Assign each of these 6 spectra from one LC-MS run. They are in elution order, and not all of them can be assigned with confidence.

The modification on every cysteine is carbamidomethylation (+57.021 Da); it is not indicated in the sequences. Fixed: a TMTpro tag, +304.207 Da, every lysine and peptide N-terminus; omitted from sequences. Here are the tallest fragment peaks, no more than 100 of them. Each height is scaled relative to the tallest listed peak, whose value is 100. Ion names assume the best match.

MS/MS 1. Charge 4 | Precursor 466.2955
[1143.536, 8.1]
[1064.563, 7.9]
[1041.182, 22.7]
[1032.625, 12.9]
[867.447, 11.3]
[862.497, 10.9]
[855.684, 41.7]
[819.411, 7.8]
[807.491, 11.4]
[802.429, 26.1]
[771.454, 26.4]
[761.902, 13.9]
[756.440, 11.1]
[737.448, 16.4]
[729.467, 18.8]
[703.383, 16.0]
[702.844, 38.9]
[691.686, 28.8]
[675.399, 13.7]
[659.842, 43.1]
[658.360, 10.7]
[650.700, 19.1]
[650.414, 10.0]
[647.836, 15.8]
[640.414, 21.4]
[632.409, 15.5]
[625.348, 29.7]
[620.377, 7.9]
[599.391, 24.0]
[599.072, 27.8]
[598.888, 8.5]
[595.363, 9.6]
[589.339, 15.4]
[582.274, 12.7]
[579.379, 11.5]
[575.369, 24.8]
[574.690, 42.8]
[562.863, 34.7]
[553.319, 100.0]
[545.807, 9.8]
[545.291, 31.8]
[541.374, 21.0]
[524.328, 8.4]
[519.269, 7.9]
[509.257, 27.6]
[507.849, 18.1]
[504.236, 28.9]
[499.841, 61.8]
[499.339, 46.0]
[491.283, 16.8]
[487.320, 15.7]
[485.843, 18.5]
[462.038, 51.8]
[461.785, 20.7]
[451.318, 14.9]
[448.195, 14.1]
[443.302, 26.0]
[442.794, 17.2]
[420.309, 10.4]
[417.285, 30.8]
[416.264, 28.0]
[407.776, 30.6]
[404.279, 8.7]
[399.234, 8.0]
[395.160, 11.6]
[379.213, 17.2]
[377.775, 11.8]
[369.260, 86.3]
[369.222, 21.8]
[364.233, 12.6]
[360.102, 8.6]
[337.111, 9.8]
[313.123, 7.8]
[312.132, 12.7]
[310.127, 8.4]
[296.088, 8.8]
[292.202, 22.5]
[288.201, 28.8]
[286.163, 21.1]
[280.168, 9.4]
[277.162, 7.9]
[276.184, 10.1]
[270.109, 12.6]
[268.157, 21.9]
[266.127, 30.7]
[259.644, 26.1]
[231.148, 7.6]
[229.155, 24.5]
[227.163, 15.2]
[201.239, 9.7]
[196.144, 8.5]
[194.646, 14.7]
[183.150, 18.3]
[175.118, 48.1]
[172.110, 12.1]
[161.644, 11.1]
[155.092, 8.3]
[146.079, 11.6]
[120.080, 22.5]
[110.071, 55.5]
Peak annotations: y1 +R = 175.118, y2 +L = 288.201, y3 +Q = 416.264, y4 +H = 553.319, y4^2 = 277.162, y6 +AI = 737.448, y6^2 = 369.222, b1^2 +K = 369.260, b2^2 +F = 442.794, b3^2 +L = 499.339, b5^2 +QA = 598.888, y3-17 = 399.234, prec-18^4 = 461.785, prec-17^4 = 462.038, imm(H) = 110.071, imm(F) = 120.080
Likeliest peptide: KFLQAIHQLR
Confidence: 99%
Not ruled out: none in contention
Monoisotopic mass: 1861.1547 Da
Precursor error: -1.0 ppm

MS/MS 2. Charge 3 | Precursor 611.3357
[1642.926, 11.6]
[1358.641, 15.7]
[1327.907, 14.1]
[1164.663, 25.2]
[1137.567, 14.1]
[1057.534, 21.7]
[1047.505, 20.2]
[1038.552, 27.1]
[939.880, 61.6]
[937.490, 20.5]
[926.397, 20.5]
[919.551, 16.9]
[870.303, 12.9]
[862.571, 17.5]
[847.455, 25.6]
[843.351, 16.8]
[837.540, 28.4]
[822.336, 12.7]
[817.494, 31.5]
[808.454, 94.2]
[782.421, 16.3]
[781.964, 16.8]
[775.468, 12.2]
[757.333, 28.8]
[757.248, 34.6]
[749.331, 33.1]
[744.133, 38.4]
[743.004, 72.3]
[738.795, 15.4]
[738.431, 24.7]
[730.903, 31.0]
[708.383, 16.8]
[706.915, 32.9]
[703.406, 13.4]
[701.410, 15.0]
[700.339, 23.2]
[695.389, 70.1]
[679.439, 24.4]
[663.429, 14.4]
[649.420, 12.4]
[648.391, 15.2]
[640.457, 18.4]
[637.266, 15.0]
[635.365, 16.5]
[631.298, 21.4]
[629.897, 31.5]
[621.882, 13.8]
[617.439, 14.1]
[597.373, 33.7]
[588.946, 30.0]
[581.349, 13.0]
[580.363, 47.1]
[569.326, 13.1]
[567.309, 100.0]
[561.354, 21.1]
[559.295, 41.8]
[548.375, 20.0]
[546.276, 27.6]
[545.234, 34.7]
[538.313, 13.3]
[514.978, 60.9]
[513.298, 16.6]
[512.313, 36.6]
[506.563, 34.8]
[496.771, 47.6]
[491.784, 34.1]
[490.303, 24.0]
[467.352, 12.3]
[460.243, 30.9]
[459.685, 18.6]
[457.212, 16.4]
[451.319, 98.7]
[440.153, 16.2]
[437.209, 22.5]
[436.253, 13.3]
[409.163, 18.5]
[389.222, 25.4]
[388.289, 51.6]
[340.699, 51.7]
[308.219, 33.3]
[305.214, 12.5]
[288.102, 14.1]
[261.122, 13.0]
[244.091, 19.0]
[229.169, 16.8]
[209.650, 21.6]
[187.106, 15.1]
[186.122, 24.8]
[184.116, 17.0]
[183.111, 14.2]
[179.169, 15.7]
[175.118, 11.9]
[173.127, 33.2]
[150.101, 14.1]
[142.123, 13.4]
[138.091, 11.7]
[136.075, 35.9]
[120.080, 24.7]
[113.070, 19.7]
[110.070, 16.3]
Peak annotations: y1 +K = 451.319, y2 +E = 580.363, y3 +D = 695.389, b2 +DF = 567.309, b4 +LQ = 808.454, b5 +E = 937.490, b6 +T = 1038.552, y4-17^2 = 389.222, imm(F) = 120.080, whole tag = 305.214
Likeliest peptide: DFLQETVDEK
Confidence: 99%
Not ruled out: none in contention
Monoisotopic mass: 1830.9860 Da
Precursor error: -0.4 ppm

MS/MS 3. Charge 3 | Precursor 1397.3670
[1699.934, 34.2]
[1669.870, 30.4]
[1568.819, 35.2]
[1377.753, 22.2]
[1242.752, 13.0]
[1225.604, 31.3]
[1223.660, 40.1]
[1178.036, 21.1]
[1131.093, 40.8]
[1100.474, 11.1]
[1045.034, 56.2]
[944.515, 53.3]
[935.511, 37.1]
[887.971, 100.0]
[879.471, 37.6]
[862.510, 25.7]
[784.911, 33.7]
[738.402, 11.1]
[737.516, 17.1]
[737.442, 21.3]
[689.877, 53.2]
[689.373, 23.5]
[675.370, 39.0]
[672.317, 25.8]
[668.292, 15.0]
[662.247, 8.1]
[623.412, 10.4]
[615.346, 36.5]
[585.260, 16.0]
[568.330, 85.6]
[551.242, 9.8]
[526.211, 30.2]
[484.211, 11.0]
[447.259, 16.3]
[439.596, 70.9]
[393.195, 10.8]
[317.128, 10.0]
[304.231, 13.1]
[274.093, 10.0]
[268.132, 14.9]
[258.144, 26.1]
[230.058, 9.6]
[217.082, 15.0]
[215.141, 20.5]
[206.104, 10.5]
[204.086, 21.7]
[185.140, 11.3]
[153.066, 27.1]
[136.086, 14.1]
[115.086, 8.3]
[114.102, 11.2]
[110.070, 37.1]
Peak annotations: y3 +TAK = 623.412, y4 +N = 737.442, y12 = 1568.819, y12^2 = 784.911, b1 +K = 737.516, b5^2 = 568.330, b7^2 +QD = 689.877, b8^2 +P = 738.402, b11^2 +IDA = 887.971, b12^2 +L = 944.515, y6-17 = 935.511, b11-17^2 = 879.471, int LSG = 258.144
Likeliest peptide: KPADDQDPIDALSGDLDSCPSTTETSQNTAK
Confidence: 90%
Not ruled out: none in contention
Monoisotopic mass: 4189.0790 Da
Precursor error: +0.0 ppm

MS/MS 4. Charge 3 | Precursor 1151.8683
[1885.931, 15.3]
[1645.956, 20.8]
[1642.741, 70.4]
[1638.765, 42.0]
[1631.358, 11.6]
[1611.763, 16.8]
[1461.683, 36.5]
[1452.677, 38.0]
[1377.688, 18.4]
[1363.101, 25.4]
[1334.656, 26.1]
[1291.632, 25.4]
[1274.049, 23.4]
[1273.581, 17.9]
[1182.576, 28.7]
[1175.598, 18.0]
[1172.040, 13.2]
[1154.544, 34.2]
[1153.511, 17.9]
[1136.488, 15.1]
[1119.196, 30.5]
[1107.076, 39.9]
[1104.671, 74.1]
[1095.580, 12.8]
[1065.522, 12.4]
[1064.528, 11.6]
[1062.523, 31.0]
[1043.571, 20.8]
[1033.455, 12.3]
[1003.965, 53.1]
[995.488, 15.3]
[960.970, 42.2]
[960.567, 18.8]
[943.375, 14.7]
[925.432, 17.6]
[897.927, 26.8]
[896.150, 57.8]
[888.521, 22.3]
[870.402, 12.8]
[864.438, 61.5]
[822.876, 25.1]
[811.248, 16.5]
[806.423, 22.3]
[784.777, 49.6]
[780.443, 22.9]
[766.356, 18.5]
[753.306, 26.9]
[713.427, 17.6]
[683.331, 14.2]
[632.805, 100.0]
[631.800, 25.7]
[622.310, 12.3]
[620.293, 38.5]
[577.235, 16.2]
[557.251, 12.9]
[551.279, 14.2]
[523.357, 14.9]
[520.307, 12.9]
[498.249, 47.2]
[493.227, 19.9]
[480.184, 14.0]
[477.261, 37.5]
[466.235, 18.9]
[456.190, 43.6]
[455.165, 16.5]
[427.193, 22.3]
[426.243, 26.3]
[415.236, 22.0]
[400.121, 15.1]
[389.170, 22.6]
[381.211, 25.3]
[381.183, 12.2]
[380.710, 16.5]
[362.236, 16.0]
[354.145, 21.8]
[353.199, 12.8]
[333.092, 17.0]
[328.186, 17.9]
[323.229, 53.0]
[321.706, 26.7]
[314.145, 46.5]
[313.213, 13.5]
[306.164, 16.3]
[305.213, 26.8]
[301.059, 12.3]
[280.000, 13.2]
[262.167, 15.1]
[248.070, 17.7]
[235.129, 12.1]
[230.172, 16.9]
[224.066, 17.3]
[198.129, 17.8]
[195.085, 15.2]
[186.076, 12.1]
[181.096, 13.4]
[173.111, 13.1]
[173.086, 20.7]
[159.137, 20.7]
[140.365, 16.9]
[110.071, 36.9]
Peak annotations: y2 +MR = 306.164, y9 = 1062.523, y10 +I = 1175.598, y14^2 = 822.876, b5 = 864.438, b6 +M = 995.488, y16-18^2 = 897.927, b10-17 = 1377.688, imm(H) = 110.071, whole tag = 305.213
Likeliest peptide: IMEEGMGQTISCPAHGCDILVDDNTVMR
Confidence: 60%
Not ruled out: none in contention

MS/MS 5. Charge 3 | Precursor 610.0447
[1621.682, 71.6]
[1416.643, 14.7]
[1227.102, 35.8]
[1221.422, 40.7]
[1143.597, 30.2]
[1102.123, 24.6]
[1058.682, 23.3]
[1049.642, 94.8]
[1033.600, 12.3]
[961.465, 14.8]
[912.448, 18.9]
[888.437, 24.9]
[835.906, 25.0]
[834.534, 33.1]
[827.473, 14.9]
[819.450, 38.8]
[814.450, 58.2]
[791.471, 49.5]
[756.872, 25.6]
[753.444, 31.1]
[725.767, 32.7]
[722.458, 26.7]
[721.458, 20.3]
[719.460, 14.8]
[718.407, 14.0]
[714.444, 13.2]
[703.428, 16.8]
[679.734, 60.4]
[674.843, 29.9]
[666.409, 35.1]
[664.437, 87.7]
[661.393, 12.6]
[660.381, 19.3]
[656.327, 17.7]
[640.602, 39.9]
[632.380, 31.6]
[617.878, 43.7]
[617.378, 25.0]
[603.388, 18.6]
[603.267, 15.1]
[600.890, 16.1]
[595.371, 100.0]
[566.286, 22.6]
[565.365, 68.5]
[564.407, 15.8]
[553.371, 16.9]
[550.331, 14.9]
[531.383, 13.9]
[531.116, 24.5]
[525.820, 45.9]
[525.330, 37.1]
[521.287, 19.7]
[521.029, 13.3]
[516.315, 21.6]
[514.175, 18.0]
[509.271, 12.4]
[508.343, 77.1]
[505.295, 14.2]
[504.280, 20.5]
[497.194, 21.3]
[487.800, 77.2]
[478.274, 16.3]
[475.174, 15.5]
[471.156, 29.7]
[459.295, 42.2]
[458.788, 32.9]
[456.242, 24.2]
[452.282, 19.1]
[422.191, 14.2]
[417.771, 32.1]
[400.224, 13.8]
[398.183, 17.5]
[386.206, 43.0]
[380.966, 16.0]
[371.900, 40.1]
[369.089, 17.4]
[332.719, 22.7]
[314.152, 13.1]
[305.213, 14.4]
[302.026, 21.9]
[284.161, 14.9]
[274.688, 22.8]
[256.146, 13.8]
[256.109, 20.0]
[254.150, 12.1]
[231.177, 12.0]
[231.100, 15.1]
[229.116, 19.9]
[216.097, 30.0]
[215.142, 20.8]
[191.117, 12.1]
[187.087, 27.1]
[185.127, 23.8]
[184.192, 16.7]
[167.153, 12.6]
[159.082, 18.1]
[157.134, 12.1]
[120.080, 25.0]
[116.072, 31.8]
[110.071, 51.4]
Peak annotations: y2 +GK = 508.343, y3 +S = 595.371, y4 +A = 666.409, y11^2 = 632.380, b1 +F = 452.282, b2 +L = 565.365, b3 +V = 664.437, b4 +G = 721.458, b5 +L = 834.534, b8 +TGG = 1049.642, int TGG = 216.097, imm(F) = 120.080, whole tag = 305.213
Likeliest peptide: FLVGLTGGIASGK
Confidence: 99%
Not ruled out: none in contention
Monoisotopic mass: 1827.1115 Da
Precursor error: +0.4 ppm

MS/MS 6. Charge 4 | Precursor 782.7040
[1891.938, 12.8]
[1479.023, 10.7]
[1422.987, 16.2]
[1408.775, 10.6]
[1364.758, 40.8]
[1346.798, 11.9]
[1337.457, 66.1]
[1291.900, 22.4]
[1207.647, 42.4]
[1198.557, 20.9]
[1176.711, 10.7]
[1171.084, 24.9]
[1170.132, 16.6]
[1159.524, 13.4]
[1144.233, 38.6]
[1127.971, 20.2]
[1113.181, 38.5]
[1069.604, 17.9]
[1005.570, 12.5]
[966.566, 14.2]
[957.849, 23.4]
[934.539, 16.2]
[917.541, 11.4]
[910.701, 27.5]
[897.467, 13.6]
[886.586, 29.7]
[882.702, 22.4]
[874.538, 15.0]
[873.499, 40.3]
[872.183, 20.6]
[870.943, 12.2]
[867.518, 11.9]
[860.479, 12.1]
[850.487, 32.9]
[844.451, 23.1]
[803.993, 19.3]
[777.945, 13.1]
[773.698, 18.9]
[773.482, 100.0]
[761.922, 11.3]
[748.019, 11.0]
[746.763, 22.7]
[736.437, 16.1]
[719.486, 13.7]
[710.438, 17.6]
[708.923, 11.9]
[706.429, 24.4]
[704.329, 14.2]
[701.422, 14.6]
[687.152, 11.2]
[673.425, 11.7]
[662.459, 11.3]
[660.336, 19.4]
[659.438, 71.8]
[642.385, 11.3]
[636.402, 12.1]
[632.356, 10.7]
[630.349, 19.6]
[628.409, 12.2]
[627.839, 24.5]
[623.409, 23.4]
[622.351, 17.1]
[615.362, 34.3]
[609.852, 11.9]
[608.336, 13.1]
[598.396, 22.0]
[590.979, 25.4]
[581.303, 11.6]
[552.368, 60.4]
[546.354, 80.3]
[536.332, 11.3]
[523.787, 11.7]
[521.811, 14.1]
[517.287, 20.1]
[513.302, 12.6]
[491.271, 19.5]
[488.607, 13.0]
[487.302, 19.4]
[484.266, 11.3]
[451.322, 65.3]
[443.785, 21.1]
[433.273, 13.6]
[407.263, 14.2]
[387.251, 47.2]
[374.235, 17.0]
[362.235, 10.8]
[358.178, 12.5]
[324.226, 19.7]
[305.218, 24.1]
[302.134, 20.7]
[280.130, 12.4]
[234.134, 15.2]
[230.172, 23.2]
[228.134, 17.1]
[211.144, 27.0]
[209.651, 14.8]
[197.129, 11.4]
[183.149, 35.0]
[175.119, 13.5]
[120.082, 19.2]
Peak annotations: y1 +K = 451.322, y2 +T = 552.368, y3 +A = 623.409, y4 +S = 710.438, y5 +Y = 873.499, y12^2 = 803.993, b1 +G = 362.235, b2 +A = 433.273, b3 +I = 546.354, b4 +L = 659.438, b5 +N = 773.482, y7-18 = 1069.604, int PLL = 324.226, int M(ox)LP = 358.178, int LPVP = 407.263, int PLLTIY = 701.422
Likeliest peptide: GAILNISSGSGM(ox)LPVPLLTIYSATK
Confidence: 99%
Not ruled out: none in contention
Monoisotopic mass: 3126.7860 Da
Precursor error: +0.3 ppm

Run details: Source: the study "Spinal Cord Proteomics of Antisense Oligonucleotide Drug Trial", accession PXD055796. Sample origin: Homo sapiens. The digestion used trypsin. MS/MS on Orbitrap Astral, fragmentation by HCD.